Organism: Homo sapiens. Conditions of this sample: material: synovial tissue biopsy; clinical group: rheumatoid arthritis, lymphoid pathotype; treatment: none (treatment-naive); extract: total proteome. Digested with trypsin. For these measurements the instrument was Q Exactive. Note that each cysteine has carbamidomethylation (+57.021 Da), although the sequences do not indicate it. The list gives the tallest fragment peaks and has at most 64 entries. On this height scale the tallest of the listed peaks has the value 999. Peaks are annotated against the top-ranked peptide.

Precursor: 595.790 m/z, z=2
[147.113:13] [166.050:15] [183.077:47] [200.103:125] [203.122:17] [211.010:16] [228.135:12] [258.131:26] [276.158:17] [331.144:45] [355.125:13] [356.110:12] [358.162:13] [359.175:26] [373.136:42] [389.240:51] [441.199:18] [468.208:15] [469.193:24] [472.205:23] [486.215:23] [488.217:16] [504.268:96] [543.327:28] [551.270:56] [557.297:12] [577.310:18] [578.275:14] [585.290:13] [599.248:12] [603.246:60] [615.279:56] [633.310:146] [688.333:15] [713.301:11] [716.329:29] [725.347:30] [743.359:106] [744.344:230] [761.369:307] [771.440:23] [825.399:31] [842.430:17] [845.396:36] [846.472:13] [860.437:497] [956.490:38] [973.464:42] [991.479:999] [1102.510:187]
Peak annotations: y1 (147.113), b2-NH3 (183.077), b2 (200.103), VQ internal (228.135), y2 (276.158), b3 (331.144), QED-H2O internal (355.125), EDL internal (358.162), QMV internal (359.175), QED internal (373.136), y3 (389.240), VQED internal (472.205), MVQE internal (488.217), y4 (504.268), y9-H2O²⁺ (551.270), y5 (633.310), y6-H2O (743.359), y6-NH3 (744.344), y6 (761.369), y7-H2O (842.430), y7 (860.437), y8-H2O (973.464), y8 (991.479), y9-NH3 (1102.510)
Proposed sequence: AQMVQEDLEK
Chance of being right: 0.99
Modifications: none
Formula: C49H83N13O19S
Explained intensity: 84%
Bonds covered: 8 of 9
From protein: Moesin (MSN, P26038)
Species: Homo sapiens
Precursor neutral mass: 1189.565 Da
Order not shown by the fragments: A1-Q2